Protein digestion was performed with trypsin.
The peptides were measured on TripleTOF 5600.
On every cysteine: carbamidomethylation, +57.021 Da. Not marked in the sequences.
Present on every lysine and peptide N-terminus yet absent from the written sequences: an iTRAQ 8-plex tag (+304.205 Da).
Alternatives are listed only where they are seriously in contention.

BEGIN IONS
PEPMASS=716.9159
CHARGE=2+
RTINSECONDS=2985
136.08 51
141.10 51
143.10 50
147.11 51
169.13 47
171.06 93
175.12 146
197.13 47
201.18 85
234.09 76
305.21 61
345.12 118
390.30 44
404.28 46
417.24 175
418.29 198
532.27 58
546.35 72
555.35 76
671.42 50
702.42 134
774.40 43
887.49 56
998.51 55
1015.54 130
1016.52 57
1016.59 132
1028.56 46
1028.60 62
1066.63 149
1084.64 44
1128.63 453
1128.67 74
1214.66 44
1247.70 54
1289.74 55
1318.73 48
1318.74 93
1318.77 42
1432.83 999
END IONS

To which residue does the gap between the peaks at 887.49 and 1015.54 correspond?
The observed gap, 128.05, agrees with the residue mass of glutamine (Q), 128.06.

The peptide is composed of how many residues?
It contains 9 residues.

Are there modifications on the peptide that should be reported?
No, none to report.

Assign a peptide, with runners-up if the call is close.
LQLLEDLER 0.99

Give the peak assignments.
y1+ 175.12
whole tag 305.21
a1+ 390.30
y3+ 417.24
b1+ 418.29
y4+ 532.27
b2+ 546.35
y6+ 774.40
y7+ 887.49
y8-NH3+ 998.51
y8+ 1015.54
b6+ 1016.59
prec+ 1432.83

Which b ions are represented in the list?
b1, b2 and b6.

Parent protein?
Laminin subunit beta-1 (Lamb1, P02469), residues 1737 to 1745.

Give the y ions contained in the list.
y1, y3, y4, y6, y7 and y8.

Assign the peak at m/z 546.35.
For m/z 546.35, the assignment is b2+: the first 2 residues (LQ), charge 1+.